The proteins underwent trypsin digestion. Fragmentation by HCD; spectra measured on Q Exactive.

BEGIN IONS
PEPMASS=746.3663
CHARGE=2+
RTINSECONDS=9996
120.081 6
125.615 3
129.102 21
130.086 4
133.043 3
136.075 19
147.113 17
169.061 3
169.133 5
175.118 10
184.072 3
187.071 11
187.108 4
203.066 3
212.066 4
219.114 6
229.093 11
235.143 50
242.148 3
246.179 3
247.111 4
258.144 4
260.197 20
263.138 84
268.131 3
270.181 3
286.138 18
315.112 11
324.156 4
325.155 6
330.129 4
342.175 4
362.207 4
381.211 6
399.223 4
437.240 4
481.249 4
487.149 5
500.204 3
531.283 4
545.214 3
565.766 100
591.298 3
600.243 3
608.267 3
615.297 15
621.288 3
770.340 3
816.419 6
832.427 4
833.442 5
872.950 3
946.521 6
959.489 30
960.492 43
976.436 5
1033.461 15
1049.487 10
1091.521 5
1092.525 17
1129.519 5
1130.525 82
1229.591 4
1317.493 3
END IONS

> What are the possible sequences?
VYVPGC(cam)GLDEVQR
P(correct): 99%
Competing matches: none

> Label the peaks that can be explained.
imm(C(cam)) (133.043); imm(Y) (136.075); y1 (175.118); a2 (235.143); b2 (263.138); GLD internal (286.138); PGC(cam) internal (315.112); b3 (362.207); y4 (531.283); y10 2+ (565.766); PGC(cam)GLD internal (600.243); y11 2+ (615.297); y7 (816.419); y8 (976.436); y9 (1033.461); y10 (1130.525); y11 (1229.591)

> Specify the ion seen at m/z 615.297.
m/z 615.297: y11 2+, the last 11 residues (VPGCGLDEVQR), charge 2+.

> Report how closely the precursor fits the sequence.
The m/z calculates to 746.3667, so the error is -0.5 ppm.